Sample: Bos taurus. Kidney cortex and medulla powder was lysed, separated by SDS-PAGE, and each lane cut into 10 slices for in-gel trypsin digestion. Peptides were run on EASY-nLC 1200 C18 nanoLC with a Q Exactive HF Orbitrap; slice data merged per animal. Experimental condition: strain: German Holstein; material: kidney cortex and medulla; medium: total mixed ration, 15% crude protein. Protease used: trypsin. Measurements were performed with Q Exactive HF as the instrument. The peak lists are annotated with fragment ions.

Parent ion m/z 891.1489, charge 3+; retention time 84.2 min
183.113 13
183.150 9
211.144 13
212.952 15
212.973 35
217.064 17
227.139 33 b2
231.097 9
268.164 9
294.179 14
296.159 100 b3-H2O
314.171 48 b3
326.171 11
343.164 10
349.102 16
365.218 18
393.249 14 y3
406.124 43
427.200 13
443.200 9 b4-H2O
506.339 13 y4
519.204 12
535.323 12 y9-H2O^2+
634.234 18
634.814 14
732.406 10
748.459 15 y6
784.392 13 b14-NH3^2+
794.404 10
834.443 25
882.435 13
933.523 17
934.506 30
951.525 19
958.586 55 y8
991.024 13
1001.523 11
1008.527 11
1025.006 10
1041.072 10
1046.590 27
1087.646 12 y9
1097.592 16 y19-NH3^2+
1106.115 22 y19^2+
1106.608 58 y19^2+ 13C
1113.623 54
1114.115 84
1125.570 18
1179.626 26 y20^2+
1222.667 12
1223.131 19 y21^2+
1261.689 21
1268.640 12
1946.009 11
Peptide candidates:
1) [Acetyl]-ALSM[Oxidation]PLNGLKEEDKEPIIELFVK, probability 90%
Elemental formula: C121H199N27O38S | Explained intensity: 40% | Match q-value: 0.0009 | Organism: Bos taurus | Neutral mass: 2670.425 Da